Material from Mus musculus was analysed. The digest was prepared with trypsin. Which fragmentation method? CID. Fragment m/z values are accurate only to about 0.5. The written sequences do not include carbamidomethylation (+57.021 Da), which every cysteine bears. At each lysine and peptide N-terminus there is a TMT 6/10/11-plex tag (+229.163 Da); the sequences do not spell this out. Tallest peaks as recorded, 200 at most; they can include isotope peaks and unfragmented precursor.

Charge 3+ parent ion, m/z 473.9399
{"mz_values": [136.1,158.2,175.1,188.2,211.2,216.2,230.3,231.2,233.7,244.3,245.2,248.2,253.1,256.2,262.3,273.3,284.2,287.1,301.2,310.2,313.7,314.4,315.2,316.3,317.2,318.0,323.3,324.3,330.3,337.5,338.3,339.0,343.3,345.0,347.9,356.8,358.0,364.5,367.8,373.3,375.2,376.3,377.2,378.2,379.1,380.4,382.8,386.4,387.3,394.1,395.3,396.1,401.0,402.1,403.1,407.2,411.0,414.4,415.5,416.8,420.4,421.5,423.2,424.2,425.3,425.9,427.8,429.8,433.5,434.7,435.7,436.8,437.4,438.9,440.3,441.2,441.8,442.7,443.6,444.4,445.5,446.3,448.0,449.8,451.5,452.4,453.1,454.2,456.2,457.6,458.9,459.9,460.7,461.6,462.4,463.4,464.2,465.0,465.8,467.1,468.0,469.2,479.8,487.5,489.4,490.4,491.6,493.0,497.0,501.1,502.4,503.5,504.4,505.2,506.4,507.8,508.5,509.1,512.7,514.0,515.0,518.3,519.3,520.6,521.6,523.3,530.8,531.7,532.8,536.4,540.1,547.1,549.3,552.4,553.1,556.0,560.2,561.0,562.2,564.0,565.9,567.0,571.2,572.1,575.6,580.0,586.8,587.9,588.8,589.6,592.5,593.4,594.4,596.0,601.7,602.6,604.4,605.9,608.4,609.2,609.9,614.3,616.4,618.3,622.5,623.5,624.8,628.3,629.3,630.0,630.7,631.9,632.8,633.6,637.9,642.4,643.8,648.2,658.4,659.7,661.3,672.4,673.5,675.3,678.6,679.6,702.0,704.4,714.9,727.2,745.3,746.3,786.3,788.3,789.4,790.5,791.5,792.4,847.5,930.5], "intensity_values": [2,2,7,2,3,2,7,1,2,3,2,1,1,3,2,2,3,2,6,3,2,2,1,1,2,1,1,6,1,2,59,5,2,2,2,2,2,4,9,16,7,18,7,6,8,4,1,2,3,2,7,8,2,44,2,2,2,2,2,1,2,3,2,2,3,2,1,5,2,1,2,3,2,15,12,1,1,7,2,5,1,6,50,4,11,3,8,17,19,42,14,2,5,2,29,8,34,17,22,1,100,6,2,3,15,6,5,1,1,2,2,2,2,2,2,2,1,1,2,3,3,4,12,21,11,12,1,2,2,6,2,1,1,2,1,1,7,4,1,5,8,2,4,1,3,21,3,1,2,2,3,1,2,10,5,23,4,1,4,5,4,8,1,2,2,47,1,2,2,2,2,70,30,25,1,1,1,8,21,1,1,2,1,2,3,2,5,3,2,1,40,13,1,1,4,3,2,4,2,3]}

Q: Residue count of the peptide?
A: It contains 10 residues.

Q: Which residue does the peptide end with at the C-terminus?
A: Arginine [R].

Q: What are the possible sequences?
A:
1. AFARPWSLSR - 99%

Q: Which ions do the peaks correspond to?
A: [(462.4, "y4"), (648.2, "y5"), (745.3, "y6"), (373.3, "y6^2"), (451.5, "y7^2"), (448.0, "b2"), (519.3, "b3"), (338.3, "b4^2"), (523.3, "b7^2"), (580.0, "b8^2"), (623.5, "b9^2"), (468.0, "parent-H2O^3"), (463.4, "y4 13C"), (746.3, "y6 13C")]

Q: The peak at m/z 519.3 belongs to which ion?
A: The annotation at m/z 519.3 is b3, which stands for the first 3 residues (AFA), charge 1+.